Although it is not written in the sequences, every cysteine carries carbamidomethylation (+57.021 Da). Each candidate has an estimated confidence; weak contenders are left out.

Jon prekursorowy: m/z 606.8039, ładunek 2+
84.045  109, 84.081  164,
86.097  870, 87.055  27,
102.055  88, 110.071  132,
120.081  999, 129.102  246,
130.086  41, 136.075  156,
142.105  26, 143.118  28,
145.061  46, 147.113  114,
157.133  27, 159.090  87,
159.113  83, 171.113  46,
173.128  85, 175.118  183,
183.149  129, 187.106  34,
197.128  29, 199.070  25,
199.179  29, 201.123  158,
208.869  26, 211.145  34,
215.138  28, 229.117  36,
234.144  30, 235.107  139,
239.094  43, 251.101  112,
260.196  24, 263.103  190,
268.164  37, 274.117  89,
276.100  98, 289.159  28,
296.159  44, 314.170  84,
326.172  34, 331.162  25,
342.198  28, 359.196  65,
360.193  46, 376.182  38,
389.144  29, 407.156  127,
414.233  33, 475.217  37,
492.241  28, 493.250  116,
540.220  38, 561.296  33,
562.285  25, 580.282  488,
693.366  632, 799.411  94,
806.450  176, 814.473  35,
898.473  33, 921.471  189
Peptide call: GSFDILSGFNR (confident, 99%)
Molecular formula: C54H81N15O17 | Error: -0.2 ppm | Bonds covered: 8 of 10 | From protein: Alternative oxidase (MEDL_37090, A0A8S3SQV8) | Precursor neutral mass: 1211.593 Da
Identified fragments:
immonium F	120.081
immonium L/I	86.097
y6	693.366
y5	580.282
int. FD	263.103
y8	921.471
y1	175.118
y7	806.450
int. LS	201.123
int. SF	235.107
b4	407.156
y4	493.250
b3-H2O	274.117
int. LS-CO	173.128
b2	145.061
int. DI	229.117
b4-H2O	389.144
y2	289.159
immonium N	87.055

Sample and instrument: The material is from Mytilus edulis. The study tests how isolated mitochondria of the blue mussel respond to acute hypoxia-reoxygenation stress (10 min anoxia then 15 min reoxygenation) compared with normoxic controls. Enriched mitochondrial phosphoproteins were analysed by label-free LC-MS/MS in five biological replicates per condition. The sample: material: digestive gland mitochondria; extract: phosphoprotein enrichment; treatment: normoxic control. Digest: trypsin. Run on Q Exactive.